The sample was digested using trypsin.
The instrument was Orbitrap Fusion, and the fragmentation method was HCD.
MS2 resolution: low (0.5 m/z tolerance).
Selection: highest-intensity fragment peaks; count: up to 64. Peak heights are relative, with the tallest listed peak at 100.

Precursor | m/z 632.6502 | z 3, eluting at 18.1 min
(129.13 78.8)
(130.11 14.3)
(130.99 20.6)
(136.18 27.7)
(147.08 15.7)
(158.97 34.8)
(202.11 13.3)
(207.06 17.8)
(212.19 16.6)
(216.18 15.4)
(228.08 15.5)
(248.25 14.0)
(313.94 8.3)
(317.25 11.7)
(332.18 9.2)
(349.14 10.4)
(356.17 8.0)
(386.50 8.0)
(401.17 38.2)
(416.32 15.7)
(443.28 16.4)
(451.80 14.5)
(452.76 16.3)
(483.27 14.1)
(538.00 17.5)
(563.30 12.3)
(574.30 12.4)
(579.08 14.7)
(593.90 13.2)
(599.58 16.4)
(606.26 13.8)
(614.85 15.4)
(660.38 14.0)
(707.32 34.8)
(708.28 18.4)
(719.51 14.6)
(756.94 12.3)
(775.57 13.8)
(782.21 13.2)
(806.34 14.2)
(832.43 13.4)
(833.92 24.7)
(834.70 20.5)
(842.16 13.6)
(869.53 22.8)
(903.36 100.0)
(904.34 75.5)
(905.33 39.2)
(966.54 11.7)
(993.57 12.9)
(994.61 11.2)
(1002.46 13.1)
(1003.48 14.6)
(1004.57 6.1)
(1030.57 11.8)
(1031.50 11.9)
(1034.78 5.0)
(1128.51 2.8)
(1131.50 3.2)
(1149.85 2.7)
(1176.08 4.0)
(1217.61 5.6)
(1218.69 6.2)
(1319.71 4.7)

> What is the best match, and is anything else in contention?
ASASNFTSKVPVTNDETK - 0.99

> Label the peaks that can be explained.
903.36 (y8) | 129.13 (y1-18) | 158.97 (b2) | 707.32 (y6) | 833.92 (y15^2+) | 869.53 (y16^2+) | 130.99 (a2) | 708.28 (y6 M+1) | 147.08 (y1) | 806.34 (y7) | 248.25 (y2) | 606.26 (y5) | 202.11 (a3) | 1002.46 (y9) | 993.57 (b10) | 317.25 (b4) | 1217.61 (y11)

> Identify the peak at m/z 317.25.
What appears at m/z 317.25 is b4, namely the first 4 residues (ASAS), charge 1+.

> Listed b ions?
b2, b4 and b10.

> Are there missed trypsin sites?
The missed-cleavage count is 1, with no cut after K9.

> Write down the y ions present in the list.
y1, y2, y5, y6, y7, y8, y9, y11, y15 and y16.